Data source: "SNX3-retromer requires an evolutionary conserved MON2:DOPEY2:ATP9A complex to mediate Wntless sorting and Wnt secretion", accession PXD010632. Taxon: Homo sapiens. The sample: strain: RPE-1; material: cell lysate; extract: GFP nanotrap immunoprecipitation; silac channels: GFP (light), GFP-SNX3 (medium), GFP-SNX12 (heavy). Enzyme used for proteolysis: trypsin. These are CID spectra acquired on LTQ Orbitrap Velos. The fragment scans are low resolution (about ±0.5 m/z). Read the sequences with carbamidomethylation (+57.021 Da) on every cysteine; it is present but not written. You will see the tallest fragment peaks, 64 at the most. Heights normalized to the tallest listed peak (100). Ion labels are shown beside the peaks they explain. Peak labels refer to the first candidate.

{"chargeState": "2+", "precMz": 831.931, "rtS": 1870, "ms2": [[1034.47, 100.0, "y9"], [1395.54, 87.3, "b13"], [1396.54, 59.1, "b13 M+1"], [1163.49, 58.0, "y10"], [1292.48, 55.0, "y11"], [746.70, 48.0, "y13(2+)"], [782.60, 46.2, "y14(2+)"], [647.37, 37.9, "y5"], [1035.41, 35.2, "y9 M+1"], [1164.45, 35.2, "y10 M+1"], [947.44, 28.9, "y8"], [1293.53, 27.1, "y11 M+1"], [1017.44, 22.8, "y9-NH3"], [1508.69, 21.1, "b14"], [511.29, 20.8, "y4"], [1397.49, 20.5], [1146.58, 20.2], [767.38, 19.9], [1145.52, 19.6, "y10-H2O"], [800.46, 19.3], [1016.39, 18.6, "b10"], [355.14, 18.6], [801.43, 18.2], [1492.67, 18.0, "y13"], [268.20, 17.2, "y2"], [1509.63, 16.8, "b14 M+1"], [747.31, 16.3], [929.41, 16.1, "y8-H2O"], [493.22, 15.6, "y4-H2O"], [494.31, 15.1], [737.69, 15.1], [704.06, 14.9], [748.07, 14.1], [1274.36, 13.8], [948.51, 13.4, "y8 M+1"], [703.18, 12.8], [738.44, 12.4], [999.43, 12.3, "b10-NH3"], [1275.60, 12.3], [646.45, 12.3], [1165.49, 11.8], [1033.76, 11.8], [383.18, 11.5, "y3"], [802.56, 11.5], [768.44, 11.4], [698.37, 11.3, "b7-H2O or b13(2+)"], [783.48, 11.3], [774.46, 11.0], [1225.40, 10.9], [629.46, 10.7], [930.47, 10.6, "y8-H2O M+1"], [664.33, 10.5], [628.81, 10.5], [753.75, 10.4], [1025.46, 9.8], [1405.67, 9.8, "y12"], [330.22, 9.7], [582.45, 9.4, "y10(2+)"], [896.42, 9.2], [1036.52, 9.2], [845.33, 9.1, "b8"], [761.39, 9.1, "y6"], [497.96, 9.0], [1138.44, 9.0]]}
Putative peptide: VASLEESEGNK(+8)QDLK(+8) - very high, 99%
Modified residues: a heavy SILAC label on K11 and a heavy SILAC label on K15; Theoretical neutral mass: 1661.8443 Da; Backbone bonds with an ion: 14 of 14; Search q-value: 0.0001; Taxon: Homo sapiens; Measured neutral mass: 1661.847 Da; Order not fixed by the main ion series: none